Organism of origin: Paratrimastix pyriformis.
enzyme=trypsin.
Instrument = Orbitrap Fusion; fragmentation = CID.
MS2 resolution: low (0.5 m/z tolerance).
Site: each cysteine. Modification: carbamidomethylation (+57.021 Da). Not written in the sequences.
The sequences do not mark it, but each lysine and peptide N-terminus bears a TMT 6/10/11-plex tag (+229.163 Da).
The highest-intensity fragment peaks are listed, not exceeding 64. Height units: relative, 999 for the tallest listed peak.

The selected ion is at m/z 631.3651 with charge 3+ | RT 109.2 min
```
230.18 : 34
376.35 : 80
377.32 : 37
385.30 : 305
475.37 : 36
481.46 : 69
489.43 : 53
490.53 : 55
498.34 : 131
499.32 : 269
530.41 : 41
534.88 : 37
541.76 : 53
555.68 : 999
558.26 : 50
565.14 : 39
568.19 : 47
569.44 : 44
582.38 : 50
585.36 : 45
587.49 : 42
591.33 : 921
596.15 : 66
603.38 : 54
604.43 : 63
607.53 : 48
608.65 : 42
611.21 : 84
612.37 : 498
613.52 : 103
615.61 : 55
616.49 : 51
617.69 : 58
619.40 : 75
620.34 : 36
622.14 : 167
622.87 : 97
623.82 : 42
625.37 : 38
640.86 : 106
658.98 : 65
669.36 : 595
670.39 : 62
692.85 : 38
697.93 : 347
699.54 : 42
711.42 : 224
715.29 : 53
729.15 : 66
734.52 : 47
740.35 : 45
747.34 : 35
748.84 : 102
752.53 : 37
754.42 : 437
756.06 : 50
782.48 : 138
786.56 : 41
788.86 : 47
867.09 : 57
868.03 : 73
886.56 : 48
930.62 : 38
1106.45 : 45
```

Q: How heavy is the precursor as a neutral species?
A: 1891.073 Da, where the mass equals 3 times (m/z − 1.00728).

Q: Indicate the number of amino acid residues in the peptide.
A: Length: 16 residues.

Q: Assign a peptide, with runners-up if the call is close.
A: HTDLTAEIAVGGLPLR (prob. 99%)

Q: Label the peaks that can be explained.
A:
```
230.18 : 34 none
376.35 : 80 none
377.32 : 37 none
385.30 : 305 y3
475.37 : 36 none
481.46 : 69 none
489.43 : 53 none
490.53 : 55 none
498.34 : 131 y4
499.32 : 269 b7++
530.41 : 41 none
534.88 : 37 none
541.76 : 53 none
555.68 : 999 b8++
558.26 : 50 none
565.14 : 39 none
568.19 : 47 none
569.44 : 44 none
582.38 : 50 none
585.36 : 45 none
587.49 : 42 none
591.33 : 921 b9++
596.15 : 66 none
603.38 : 54 none
604.43 : 63 none
607.53 : 48 none
608.65 : 42 none
611.21 : 84 none
612.37 : 498 y6
613.52 : 103 y6 isotope
615.61 : 55 none
616.49 : 51 none
617.69 : 58 none
619.40 : 75 none
620.34 : 36 none
622.14 : 167 none
622.87 : 97 none
623.82 : 42 none
625.37 : 38 none
640.86 : 106 b10++
658.98 : 65 none
669.36 : 595 b11++
670.39 : 62 none
692.85 : 38 none
697.93 : 347 b12++
699.54 : 42 none
711.42 : 224 y7
715.29 : 53 none
729.15 : 66 none
734.52 : 47 none
740.35 : 45 none
747.34 : 35 none
748.84 : 102 none
752.53 : 37 none
754.42 : 437 b13++
756.06 : 50 none
782.48 : 138 y8
786.56 : 41 none
788.86 : 47 none
867.09 : 57 none
868.03 : 73 none
886.56 : 48 none
930.62 : 38 none
1106.45 : 45 none
```